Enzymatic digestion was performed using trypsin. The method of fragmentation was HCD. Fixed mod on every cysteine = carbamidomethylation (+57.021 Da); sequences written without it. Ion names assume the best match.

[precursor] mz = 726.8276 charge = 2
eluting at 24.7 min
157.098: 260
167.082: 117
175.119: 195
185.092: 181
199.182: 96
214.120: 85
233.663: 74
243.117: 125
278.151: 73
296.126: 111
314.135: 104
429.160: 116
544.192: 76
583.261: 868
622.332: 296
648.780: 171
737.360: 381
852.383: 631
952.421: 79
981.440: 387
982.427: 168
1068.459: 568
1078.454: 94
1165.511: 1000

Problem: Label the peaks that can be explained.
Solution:
175.12 y1
622.33 y5
737.36 y6
852.38 y7
1068.46 y9
1165.51 y10
583.26 y10^2
648.78 y11^2
157.10 b2
167.08 internal-PS-H2O
185.09 internal-PS
214.12 internal-NV
296.13 internal-PSE-H2O
314.14 internal-PSE
429.16 internal-PSEN[+0.9840]
544.19 internal-PSEN[+0.9840]D

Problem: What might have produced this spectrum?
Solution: GVMPSEN[+0.9840]DFSNVR, probability 99%

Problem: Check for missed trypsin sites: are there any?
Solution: There are none.

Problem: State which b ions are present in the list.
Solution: b2.

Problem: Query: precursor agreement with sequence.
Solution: With a calculated m/z of 726.8248, the error comes to +3.8 ppm.

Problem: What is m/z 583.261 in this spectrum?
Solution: At m/z 583.261 the ion is y10^2, which denotes the last 10 residues (PSENDFSNVR), charge 2+.